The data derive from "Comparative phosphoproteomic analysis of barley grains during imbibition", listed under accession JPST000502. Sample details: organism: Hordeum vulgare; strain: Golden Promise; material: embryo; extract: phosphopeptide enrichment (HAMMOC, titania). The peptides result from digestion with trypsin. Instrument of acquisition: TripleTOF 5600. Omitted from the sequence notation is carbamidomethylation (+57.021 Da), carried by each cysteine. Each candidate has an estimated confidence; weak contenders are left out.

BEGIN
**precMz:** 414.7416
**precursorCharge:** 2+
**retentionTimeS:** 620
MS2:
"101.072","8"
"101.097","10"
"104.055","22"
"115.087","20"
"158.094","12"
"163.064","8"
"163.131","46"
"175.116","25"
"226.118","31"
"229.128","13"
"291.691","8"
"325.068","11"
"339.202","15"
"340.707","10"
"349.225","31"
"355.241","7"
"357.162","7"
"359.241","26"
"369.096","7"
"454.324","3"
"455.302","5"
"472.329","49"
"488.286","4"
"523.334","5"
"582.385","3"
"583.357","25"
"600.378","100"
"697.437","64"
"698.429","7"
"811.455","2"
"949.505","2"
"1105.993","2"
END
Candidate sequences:
1) MPQLIAR | 0.99
Mods: none; Theoretical neutral mass: 827.4687 Da; Mass error: -0.1 ppm; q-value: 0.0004; Neutral mass: 827.469 Da; Order not fixed by the main ion series: I5-A6
Matched peaks:
600.378 y5
697.437 y6
472.329 y4
226.118 int(PQ)
349.225 y6++
359.241 y3
175.116 y1
583.357 y5-NH3
104.055 Imm-M
339.202 int(PQL)
229.128 y2-NH3
158.094 y1-NH3
340.707 y6-NH3++
101.072 Imm-Q
357.162 b3
455.302 y4-NH3